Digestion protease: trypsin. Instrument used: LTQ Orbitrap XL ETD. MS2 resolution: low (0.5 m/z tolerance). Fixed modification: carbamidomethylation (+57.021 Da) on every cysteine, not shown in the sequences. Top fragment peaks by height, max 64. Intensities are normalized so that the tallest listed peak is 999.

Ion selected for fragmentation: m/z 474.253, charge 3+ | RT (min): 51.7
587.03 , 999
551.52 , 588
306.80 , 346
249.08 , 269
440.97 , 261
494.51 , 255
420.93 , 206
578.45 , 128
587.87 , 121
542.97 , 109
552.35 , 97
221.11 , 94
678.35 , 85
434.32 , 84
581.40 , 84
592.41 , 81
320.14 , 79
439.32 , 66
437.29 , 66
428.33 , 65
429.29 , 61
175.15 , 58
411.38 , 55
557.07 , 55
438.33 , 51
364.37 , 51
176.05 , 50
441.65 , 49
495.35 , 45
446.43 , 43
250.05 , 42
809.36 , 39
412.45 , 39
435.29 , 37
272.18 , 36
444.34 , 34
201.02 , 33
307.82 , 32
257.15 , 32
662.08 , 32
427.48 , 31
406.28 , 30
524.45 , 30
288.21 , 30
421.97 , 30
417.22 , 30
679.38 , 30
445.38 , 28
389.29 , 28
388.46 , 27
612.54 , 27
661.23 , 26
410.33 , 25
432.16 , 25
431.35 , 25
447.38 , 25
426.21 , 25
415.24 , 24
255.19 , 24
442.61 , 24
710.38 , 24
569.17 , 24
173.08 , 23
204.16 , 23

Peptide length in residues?
12 residues.

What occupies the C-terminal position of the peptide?
Arginine, i.e. R.

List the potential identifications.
{"[Gln->pyro-Glu]-QHANFLDALRPR": "very strong"}

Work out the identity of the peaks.
175.15 y1+; 272.18 y2+; 428.33 y3+; 306.80 y5++; 364.37 y6++; 420.93 y7++; 494.51 y8++; 551.52 y9++; 587.03 y10++; 249.08 b2+; 320.14 b3+; 434.32 b4+; 581.40 b5+; 809.36 b7+; 440.97 b8++; 255.19 y2-NH3+; 417.22 b4-NH3+; 221.11 a2+